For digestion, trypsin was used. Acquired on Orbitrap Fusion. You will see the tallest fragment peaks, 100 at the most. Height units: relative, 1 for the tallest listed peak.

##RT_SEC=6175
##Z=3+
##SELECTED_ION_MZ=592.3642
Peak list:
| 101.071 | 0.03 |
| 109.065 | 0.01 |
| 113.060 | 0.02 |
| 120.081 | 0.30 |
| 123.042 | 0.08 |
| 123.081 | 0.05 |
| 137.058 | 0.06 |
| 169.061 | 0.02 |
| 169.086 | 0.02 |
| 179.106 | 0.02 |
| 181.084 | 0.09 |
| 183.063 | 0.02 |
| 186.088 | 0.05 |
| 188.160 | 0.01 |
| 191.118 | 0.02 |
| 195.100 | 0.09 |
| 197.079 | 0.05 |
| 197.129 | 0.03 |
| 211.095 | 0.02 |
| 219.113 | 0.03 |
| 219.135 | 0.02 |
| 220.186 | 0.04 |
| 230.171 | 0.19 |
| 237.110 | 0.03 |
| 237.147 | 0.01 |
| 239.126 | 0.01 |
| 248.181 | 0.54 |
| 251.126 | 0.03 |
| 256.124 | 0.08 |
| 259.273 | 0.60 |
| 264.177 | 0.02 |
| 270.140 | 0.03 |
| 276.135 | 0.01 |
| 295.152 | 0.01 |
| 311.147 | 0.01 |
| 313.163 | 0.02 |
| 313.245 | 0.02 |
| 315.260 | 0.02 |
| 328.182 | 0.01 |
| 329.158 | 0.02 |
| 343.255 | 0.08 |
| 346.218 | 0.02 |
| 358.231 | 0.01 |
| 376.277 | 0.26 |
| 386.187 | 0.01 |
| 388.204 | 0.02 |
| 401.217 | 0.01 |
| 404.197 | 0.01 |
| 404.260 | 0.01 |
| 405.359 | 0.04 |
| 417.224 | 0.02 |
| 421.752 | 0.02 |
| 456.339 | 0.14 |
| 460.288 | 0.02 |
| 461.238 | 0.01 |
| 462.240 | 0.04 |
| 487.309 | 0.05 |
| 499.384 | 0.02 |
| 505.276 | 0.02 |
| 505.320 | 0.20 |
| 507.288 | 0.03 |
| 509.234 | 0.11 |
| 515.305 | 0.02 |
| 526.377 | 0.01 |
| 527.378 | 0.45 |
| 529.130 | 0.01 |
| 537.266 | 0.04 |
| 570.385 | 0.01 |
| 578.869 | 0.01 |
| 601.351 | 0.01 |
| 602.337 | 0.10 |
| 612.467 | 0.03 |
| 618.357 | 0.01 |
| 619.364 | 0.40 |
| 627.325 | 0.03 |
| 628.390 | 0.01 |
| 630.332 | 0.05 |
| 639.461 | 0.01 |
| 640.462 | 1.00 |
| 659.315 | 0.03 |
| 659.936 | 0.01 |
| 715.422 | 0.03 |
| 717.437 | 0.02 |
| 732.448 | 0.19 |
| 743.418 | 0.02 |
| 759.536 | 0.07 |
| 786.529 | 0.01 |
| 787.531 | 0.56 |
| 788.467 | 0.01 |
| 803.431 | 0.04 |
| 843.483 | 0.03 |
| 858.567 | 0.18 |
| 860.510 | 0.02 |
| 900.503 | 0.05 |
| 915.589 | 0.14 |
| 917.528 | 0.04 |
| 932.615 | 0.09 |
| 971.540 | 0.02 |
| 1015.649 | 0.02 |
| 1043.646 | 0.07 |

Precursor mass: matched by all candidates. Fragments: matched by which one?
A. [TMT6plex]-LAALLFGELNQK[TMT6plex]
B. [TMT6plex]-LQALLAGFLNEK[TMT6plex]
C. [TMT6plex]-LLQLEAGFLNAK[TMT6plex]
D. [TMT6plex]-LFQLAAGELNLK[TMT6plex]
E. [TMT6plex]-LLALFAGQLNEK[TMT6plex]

E.

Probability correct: 99%
Fragment assignments: imm(Q) 101.07; imm(F) 120.08; int. GQ 186.09; int. FA-CO 191.12; int. FA 219.11; tag ion 230.17; int. FAG 276.14; a1+ 315.26; b1+ 343.26; y1+ 376.28; int. FAGQ 404.20; y5-H2O++ 421.75; b2+ 456.34; y2-H2O+ 487.31; a3+ 499.38; y2+ 505.32; b3+ 527.38; y3-H2O+ 601.35; y3-NH3+ 602.34; a4+ 612.47; y3+ 619.36; b4+ 640.46; y4-NH3+ 715.42; y4+ 732.45; a5+ 759.54; b5+ 787.53; y5-NH3+ 843.48; b6+ 858.57; y5+ 860.51; y6-NH3+ 900.50; b7+ 915.59; y6+ 917.53; y7-NH3+ 971.54; a8+ 1015.65; b8+ 1043.65